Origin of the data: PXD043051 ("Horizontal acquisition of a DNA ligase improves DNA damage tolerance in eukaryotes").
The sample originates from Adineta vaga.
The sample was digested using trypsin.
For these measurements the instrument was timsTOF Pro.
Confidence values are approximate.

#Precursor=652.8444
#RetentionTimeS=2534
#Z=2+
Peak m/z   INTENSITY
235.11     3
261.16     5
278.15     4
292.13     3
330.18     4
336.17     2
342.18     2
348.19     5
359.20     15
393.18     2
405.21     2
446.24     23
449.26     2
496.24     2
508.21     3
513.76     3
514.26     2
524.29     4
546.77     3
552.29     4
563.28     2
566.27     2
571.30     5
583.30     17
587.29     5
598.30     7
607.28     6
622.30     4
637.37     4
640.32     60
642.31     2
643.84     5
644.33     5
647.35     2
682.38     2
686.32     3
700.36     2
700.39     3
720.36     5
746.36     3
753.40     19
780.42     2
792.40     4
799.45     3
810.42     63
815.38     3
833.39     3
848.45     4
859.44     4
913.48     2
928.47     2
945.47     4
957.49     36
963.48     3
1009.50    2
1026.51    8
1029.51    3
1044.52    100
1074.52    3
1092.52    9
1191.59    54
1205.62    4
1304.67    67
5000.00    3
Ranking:
* IFSFGLGHSPSR (prob. 0.99)
Modified residues: none | Precursor mass error: +5.3 ppm | Bond coverage: 9 of 11 | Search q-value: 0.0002 | Observed mass: 1303.674 Da | Order not shown by the fragments: P10-R12
Interpreted peaks:
FS internal: 235.11
b2: 261.16
SFG internal: 292.13
b3-H2O: 330.18
y3-NH3: 342.18
b3: 348.19
y3: 359.20
SFGL internal: 405.21
y4: 446.24
y10-H2O 2+: 513.76
y10-NH3 2+: 514.26
a5: 524.29
b5: 552.29
y5-NH3: 566.27
y5: 583.30
y11-H2O 2+: 587.29
y6-H2O: 622.30
y6: 640.32
precursor-H2O 2+: 643.84
precursor-NH3 2+: 644.33
b6-H2O: 647.35
y7: 753.40
y8: 810.42
b8: 859.44
b9-H2O: 928.47
y9: 957.49
y10-H2O: 1026.51
y10: 1044.52
y11: 1191.59